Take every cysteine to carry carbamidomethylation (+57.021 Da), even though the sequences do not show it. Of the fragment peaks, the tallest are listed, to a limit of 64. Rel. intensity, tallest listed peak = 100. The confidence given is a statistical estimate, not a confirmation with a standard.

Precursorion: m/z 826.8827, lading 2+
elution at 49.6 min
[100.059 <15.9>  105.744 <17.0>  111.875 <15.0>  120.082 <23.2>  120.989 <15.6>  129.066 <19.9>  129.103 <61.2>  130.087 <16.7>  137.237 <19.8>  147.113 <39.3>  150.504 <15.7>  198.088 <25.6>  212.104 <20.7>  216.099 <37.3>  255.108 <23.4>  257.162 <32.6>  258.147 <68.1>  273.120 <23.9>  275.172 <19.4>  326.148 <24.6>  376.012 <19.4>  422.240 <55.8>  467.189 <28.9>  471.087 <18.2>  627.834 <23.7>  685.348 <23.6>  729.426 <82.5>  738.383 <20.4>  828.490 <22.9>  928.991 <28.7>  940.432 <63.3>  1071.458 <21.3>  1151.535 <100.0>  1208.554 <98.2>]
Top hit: AGTNTGPNN(+0.98)SNTTFQK
Confidence: 50%
Lower-ranked matches: AGTNTGPN(+0.98)NSNTTFQK, 35%; AGTNTGPNNSN(+0.98)TTFQK, 10%
The site of the modification is ambiguous.
From protein: Bcl-2-associated transcription factor 1 (BCLAF1, Q9NYF8); Location: 813-828; Neutral mass: 1651.751 Da
Fragment annotation under the best match: Imm-F 120.082; b(2) 129.066; y(1)-18 129.103; y(1)-17 130.087; y(1) 147.113; internal TN-18 198.088; b(3)-18 212.104; internal TN 216.099; internal GTN-18 255.108; y(2)-18 257.162; y(2)-17 258.147; internal GTN 273.120; y(2) 275.172; b(4)-18 326.148; y(3) 422.240; y(6) 738.383; y(8) 940.432; y(10) 1151.535; y(11) 1208.554

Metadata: The sample under study is from Homo sapiens. Recorded for this sample: material: cell line. The data were collected using HCD fragmentation.